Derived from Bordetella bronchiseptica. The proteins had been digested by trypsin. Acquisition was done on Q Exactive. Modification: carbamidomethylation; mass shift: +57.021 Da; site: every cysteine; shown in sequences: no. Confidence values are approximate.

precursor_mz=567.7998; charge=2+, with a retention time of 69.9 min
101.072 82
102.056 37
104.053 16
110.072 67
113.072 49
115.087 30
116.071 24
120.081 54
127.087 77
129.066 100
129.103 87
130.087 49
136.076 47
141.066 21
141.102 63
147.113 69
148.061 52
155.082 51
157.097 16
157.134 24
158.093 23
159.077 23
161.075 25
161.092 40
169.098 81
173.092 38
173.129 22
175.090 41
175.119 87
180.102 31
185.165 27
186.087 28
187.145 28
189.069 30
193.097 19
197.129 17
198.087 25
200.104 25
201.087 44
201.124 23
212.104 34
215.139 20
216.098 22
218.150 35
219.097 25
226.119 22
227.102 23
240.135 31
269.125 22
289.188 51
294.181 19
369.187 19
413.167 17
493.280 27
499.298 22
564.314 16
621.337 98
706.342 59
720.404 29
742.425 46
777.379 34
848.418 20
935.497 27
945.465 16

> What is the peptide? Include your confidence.
AGAGGTVGAGFAAK, 0.99

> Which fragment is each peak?
y1 147.113
y2 218.150
y3 289.188
y5 493.280
y6 564.314
y7 621.337
y8 720.404
y11 935.497
b2 129.066
b3 200.104
y1-H2O 129.103
y1-NH3 130.087
y2-NH3 201.124
a2 101.072
internal GAG 186.087
internal GGT-H2O 198.087
internal GGT 216.098
F immonium 120.081